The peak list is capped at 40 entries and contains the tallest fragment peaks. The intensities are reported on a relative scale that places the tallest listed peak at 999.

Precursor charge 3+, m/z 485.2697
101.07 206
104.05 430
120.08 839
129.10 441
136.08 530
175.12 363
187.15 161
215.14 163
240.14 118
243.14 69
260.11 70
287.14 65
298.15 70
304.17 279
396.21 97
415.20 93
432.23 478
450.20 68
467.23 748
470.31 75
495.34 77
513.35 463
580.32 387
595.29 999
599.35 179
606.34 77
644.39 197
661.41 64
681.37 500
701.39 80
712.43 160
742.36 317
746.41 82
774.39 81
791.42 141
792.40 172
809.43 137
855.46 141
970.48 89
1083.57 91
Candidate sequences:
#1 IEKLDLFYQER (99%)
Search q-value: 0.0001 | Species: Carnobacterium divergens
Labelled peaks: 101.07 imm Q, 120.08 imm F, 136.08 imm Y, 175.12 y1, 215.14 a2, 243.14 b2, 287.14 y2-NH3, 298.15 y4++, 304.17 y2, 415.20 y3-NH3, 432.23 y3, 470.31 internal KLDL, 595.29 y4, 599.35 b5, 606.34 y9++, 712.43 b6, 742.36 y5, 970.48 y7, 1083.57 y8
Probable second peptide in the scan: KTLGLMQTLYER, charge 3, m/z 484.94; its peaks: 467.23 y3, 513.35 b5, 580.32 y4, 644.39 b6, 681.37 y5, 809.43 y6

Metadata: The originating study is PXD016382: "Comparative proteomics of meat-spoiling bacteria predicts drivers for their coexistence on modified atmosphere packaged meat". Recorded for this sample: material: bacterial cells; medium: meat simulation medium; time: exponential growth phase. enzyme=trypsin. MS instrument: Q Exactive HF-X | fragmentation: HCD.